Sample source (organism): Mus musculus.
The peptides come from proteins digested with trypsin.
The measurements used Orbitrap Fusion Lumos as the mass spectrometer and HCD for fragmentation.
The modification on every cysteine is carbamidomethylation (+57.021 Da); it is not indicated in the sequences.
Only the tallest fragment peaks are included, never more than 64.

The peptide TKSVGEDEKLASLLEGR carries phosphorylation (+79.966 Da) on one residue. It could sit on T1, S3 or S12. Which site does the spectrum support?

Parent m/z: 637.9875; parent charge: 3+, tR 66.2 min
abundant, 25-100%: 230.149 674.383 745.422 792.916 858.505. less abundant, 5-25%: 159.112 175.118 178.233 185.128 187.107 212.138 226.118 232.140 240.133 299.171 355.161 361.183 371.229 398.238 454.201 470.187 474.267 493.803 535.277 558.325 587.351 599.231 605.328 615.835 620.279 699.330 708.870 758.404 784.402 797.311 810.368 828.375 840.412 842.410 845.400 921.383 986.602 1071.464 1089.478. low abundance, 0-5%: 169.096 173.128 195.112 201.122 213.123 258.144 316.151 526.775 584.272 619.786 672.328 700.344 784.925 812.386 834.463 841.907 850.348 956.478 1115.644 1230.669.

TKS[+79.9663]VGEDEKLASLLEGR, modified at S3. b2 at 230.149 and y15++ at 841.907: consistent with S3, not with T1. y6 at 674.383, y7 at 745.422 and y8 at 858.505 will fit S3 but will not fit S12.

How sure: 99%
Marked peaks: 175.118 [y1], 232.140 [y2], 361.183 [y3], 474.267 [y4], 587.351 [y5], 674.383 [y6], 745.422 [y7], 858.505 [y8], 986.602 [y9], 493.803 [y9++], 1115.644 [y10], 558.325 [y10++], 1230.669 [y11], 615.835 [y11++], 708.870 [y13++], 758.404 [y14++], 841.907 [y15++], 230.149 [b2], 797.311 [b7], 584.272 [b10++], 619.786 [b11++], 792.916 [y15-H3PO4++], 212.138 [b2-H2O], 213.123 [b2-NH3], 299.171 [b3-H3PO4], 398.238 [b4-H3PO4], 699.330 [b7-H3PO4], 828.375 [b8-H3PO4], 535.277 [b10-H3PO4++], 605.328 [parent-H3PO4+++], 956.478 [parent++], 173.128 [internal SL-CO], 185.128 [internal LA], 201.122 [internal SL], 240.133 [internal EK-H2O], 258.144 [internal EK], 371.229 [internal EKL], 842.410 [y15++ isotope]